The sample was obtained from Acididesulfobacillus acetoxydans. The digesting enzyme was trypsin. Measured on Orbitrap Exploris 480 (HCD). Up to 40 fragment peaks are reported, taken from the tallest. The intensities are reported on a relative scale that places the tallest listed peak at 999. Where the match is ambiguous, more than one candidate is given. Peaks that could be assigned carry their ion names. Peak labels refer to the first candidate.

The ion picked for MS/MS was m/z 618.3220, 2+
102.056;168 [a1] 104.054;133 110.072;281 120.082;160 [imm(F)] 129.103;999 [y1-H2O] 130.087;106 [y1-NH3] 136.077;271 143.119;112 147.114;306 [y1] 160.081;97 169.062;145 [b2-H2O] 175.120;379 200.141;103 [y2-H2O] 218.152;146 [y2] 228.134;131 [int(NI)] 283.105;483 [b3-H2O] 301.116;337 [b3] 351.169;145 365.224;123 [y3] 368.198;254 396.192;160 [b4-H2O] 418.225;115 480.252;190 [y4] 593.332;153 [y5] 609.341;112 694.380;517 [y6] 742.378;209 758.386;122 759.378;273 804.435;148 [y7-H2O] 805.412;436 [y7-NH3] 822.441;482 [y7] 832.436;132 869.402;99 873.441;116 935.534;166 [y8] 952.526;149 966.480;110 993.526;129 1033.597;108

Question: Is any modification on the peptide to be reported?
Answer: The answer is no.

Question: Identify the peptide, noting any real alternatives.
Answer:
#1 EGNIQTLDFAK | firm

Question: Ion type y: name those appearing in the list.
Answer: y1, y2, y3, y4, y5, y6, y7 and y8.

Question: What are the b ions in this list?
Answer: b3.